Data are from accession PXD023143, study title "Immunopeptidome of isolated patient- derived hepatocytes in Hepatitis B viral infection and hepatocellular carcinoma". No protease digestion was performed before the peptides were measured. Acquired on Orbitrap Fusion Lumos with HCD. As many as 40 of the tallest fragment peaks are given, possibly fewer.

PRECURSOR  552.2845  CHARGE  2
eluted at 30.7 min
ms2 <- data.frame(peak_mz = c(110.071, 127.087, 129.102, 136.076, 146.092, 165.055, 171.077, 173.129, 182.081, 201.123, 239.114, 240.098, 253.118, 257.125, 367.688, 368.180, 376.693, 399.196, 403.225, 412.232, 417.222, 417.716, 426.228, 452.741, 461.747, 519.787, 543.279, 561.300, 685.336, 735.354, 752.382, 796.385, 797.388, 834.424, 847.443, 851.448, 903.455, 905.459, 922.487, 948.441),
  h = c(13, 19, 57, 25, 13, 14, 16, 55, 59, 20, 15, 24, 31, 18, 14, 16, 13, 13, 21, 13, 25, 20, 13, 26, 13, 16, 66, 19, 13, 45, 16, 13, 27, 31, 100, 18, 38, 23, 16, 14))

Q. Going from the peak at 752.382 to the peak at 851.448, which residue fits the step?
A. The match is valine (V): gap 99.066, residue mass 99.068.

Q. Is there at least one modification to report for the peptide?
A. The answer is no.

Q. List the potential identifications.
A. QQPRQNVAY (confident)

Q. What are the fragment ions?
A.
imm Y	136.076
y1	182.081
b2-H2O	239.114
b2-NH3	240.098
y2	253.118
b2	257.125
b6-H2O++	367.688
b6-NH3++	368.180
b6++	376.693
b7-H2O++	417.222
b7-NH3++	417.716
b7++	426.228
b8-H2O++	452.741
b8++	461.747
p-H2O++	543.279
b6-NH3	735.354
b6	752.382
b7-NH3	834.424
y7	847.443
b7	851.448
b8-NH3	905.459
b8	922.487

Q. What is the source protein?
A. Receptor-interacting serine/threonine-protein kinase 1 (RIPK1, Q13546), residues 397 to 405.

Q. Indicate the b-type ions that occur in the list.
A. b2, b6, b7 and b8.

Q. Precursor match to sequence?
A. Error +2.3 ppm vs. calculated m/z 552.2833.